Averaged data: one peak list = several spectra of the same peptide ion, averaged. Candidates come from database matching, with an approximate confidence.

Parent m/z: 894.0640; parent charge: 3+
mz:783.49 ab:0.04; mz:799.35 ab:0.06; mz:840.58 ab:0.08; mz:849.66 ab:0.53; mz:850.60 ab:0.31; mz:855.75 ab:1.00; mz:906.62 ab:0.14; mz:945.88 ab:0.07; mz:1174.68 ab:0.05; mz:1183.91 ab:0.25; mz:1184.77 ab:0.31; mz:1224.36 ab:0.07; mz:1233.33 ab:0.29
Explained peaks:
855.75	y7
1233.33	y21++
799.35	y14-H3PO4++
1183.91	y21-H3PO4++
Peptide call: TNTLDDIIVS[Phospho]DHGNSYDKYNTSK
Probability correct: 20%
Competing matches: TNTLDDIIVSDHGNS[Phospho]YDKYNTSK (prob. 15%); TNTLDDIIVSDHGNSYDKYNT[Phospho]SK (prob. 10%); TNTLDDIIVSDHGNSYDKYNTS[Phospho]K (prob. 5%); something unlisted (prob. 50%)
The site of the modification is ambiguous.

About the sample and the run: The sample derives from Plasmodium falciparum. Dissociation method: CID. Fragment masses are of low resolution, good to about 0.5 m/z.